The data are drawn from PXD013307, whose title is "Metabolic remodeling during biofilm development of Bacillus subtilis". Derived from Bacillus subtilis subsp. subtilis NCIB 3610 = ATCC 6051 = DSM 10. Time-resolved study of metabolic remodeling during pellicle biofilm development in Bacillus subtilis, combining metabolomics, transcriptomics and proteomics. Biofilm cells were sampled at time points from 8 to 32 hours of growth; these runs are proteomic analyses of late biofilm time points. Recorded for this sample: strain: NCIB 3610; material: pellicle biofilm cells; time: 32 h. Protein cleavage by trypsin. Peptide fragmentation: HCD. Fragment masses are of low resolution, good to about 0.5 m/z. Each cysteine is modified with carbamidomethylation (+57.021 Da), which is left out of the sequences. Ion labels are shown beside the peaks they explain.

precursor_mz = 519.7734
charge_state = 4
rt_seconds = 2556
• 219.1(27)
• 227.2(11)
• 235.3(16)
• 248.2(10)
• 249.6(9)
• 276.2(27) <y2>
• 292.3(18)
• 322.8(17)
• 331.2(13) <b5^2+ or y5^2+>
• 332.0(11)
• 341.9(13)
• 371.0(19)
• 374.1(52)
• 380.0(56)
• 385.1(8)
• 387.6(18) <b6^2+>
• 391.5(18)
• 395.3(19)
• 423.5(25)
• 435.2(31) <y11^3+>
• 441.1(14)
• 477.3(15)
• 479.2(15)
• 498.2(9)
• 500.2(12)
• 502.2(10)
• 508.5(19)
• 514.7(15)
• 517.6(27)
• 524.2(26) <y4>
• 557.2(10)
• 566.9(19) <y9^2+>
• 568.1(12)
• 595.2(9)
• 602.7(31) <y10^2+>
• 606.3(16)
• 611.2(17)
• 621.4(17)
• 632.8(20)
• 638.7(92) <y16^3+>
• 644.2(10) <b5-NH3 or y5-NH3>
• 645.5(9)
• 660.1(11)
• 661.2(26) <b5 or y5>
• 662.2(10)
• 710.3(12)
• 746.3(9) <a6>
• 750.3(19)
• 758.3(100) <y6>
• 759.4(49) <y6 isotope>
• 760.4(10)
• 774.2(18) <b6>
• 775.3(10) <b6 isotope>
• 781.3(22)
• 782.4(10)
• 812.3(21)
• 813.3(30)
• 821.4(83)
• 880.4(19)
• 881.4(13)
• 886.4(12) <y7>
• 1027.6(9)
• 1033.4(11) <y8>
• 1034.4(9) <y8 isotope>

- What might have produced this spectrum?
  YPDREIVAVFQPHTFTR
Reliability: confident, 99%
Close rivals: none

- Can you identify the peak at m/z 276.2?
  Ion: y2. m/z: 276.2. Corresponds to the last 2 residues (TR), charge 1+.